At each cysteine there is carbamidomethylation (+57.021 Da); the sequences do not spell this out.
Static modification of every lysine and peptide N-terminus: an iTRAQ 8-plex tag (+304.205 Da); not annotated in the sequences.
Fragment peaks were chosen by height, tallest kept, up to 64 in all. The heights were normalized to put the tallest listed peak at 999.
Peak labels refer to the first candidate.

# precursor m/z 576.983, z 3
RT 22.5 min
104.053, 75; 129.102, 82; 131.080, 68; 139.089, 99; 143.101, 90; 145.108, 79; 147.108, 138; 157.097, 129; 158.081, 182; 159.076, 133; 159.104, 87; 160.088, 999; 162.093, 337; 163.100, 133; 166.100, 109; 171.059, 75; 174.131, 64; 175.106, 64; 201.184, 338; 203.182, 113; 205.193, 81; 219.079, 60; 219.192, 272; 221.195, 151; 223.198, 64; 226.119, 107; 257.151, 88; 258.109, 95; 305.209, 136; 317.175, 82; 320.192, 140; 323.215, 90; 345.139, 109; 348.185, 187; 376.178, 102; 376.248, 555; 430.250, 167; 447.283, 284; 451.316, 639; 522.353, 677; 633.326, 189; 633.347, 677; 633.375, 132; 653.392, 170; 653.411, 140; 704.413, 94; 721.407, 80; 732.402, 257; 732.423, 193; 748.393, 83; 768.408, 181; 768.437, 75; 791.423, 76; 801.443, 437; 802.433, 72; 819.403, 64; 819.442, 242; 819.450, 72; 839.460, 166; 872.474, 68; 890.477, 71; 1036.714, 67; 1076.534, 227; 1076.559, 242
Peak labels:
  451.316 y1
  522.353 y2
  653.392 y3
  839.460 y5
  376.248 b1
  447.283 b2
  633.347 b4
  732.423 b5
  819.450 b6
  890.477 b7
  1076.559 b9
  633.326 y10-NH3^2+
  801.443 b6-H2O
  872.474 b7-H2O
  258.109 int. AEG
  345.139 int. SAAD
  104.053 Imm-M
  305.209 whole tag
Best hit: AAEGVSAADMAK
Confidence: confident, 99%
Mods: only the fixed ones
Calculated mass: 1727.9337 Da
Bonds covered: 9 of 11
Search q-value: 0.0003
Protein: RNA-binding protein 28 (Rbm28, Q8CGC6)
Species: Mus musculus
Observed mass: 1727.927 Da

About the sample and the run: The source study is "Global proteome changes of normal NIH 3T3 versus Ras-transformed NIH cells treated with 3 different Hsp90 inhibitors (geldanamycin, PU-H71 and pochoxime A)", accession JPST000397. Species: Mus musculus. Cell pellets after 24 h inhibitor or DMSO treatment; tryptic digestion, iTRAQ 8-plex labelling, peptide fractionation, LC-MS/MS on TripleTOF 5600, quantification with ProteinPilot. Sample conditions: material: cultured fibroblast cells; time: 24 h treatment; medium: DMEM with 10% fetal bovine serum; mixed in run: normal NIH-3T3 and Ras-transformed NIH-3T3 cells treated with vehicle (DMSO), geldanamycin, PU-H71 or pochoxime A. The protease used was trypsin. Spectrometer: TripleTOF 5600.